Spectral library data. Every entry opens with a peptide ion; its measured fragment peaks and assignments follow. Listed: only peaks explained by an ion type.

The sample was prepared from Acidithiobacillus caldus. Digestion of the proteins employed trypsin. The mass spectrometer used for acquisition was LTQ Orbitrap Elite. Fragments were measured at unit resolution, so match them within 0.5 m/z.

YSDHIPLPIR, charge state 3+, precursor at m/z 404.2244
m_z 282.61 relInt 10 assignment y7+++
m_z 298.19 relInt 76 assignment y5++
m_z 308.63 relInt 26 assignment b5++
m_z 357.22 relInt 15 assignment b6++
m_z 385.30 relInt 100 assignment y3
m_z 386.26 relInt 22 assignment y3 isotope
m_z 398.23 relInt 10 assignment precursor-H2O+++
m_z 413.75 relInt 15 assignment b7++
m_z 480.88 relInt 13 assignment y8++
m_z 498.42 relInt 4 assignment y4
m_z 503.27 relInt 18 assignment b4
m_z 524.38 relInt 17 assignment y9++
m_z 595.47 relInt 51 assignment y5
m_z 596.48 relInt 8 assignment y5 isotope
m_z 616.37 relInt 33 assignment b5
m_z 617.37 relInt 8 assignment b5 isotope
m_z 713.40 relInt 5 assignment b6
m_z 826.58 relInt 3 assignment b7
Reliability: 99%

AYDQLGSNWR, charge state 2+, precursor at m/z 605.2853
m_z 207.06 relInt 8 assignment a2
m_z 235.11 relInt 7 assignment b2
m_z 350.09 relInt 5 assignment b3
m_z 361.21 relInt 18 assignment y2
m_z 458.27 relInt 3 assignment y3-NH3
m_z 475.30 relInt 14 assignment y3
m_z 476.38 relInt 3 assignment y3 isotope
m_z 478.23 relInt 10 assignment b4
m_z 488.23 relInt 9 assignment y8++
m_z 562.32 relInt 20 assignment y4
m_z 574.29 relInt 21 assignment b5-NH3
m_z 591.32 relInt 64 assignment b5
m_z 596.29 relInt 41 assignment precursor-H2O++
m_z 619.34 relInt 100 assignment y5
m_z 620.30 relInt 17 assignment y5 isotope
m_z 648.37 relInt 10 assignment b6
m_z 649.50 relInt 3 assignment b6 isotope
m_z 732.41 relInt 25 assignment y6
m_z 733.42 relInt 11 assignment y6 isotope
m_z 843.47 relInt 4 assignment y7-NH3
m_z 849.43 relInt 12 assignment b8
m_z 860.48 relInt 17 assignment y7
m_z 861.52 relInt 4 assignment y7 isotope
m_z 958.48 relInt 3 assignment y8-NH3
m_z 975.49 relInt 26 assignment y8
m_z 976.56 relInt 9 assignment y8 isotope
m_z 1018.47 relInt 2 assignment b9-NH3
m_z 1035.39 relInt 2 assignment b9
Reliability: 99%